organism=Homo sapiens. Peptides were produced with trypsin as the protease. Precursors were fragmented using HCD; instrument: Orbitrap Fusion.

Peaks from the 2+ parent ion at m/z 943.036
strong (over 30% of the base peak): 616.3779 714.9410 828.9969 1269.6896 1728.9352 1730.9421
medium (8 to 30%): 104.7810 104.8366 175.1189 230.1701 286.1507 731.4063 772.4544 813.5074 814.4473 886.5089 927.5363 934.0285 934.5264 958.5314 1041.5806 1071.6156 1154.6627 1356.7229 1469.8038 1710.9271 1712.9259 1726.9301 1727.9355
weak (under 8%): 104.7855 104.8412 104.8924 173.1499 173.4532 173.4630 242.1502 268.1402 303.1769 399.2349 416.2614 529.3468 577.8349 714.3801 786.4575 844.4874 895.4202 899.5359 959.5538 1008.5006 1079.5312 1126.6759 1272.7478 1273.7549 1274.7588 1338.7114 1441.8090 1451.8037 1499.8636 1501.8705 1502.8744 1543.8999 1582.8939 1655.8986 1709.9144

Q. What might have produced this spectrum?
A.
1) [Acetyl]-ADLDK[TMT6plex]LNIDSIIQR, probability 0.99

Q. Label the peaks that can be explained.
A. y1 175.1189, whole tag 230.1701, IQ internal 242.1502, y2-NH3 286.1507, y2 303.1769, y3-NH3 399.2349, y3 416.2614, y4 529.3468, b8++ 577.8349, y5 616.3779, y6-NH3 714.3801, y10++ 714.9410, y6 731.4063, y11++ 772.4544, a5 786.4575, b5 814.4473, y12++ 828.9969, y7 844.4874, y13++ 886.5089, a6 899.5359, b6 927.5363, prec-H2O++ 934.0285, prec-NH3++ 934.5264, y8 958.5314, b7 1041.5806, y9 1071.6156, b8 1154.6627, b9 1269.6896, b10-H2O 1338.7114, b10 1356.7229, a11 1441.8090, b11-H2O 1451.8037, b11 1469.8038, y11 1543.8999, b12 1582.8939